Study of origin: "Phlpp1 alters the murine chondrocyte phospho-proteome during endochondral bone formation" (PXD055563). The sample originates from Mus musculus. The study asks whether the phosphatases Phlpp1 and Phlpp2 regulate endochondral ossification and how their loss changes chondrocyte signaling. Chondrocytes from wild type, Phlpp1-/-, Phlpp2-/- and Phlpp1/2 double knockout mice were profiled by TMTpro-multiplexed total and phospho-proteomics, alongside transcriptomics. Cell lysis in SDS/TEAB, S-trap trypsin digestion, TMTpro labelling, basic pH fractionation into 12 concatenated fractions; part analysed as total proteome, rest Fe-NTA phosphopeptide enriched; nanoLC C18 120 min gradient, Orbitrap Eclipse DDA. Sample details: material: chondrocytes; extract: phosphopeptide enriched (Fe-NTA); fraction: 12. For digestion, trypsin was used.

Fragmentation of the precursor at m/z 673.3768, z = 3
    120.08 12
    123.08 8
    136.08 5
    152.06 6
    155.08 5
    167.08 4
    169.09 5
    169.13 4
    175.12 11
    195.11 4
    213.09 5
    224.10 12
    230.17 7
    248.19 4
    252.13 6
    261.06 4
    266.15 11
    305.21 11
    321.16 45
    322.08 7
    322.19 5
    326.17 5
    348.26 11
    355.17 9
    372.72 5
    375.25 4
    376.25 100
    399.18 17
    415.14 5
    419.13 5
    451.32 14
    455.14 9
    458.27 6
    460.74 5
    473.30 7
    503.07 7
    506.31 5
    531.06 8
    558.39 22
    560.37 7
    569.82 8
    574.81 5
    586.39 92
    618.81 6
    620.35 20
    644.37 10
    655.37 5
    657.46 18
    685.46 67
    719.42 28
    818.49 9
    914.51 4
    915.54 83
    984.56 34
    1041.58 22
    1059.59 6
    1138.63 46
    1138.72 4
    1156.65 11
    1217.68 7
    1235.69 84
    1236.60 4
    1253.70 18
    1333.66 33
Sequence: (+304.21)-APLVPPGS(+79.97)PVVNALFR (very strong, 99%)
Modifications: a TMTpro tag on the N-terminus and phosphorylation on S8
Precursor error: -0.0 ppm
Bonds covered: 12 of 15
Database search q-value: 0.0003
Residues the ladder does not order: P6-S8, A13-L14
Interpreted peaks: 120.08 = Imm-F, 155.08 = PG internal, 175.12 = y1, 195.11 = PP internal, 252.13 = PPG internal, 305.21 = tag ion, 322.08 = PGS(+79.97) internal, 322.19 = y2, 348.26 = a1, 376.25 = b1, 419.13 = PPGS(+79.97) internal, 458.27 = y8 2+, 473.30 = b2, 506.31 = y4, 558.39 = a3, 569.82 = y11-H3PO4 2+, 586.39 = b3, 618.81 = y11 2+, 620.35 = y5, 657.46 = a4, 685.46 = b4, 719.42 = y6, 818.49 = y7, 915.54 = y8, 984.56 = y9-H3PO4, 1041.58 = y10-H3PO4, 1138.63 = y11-H3PO4, 1235.69 = y12-H3PO4, 1236.60 = y11, 1333.66 = y12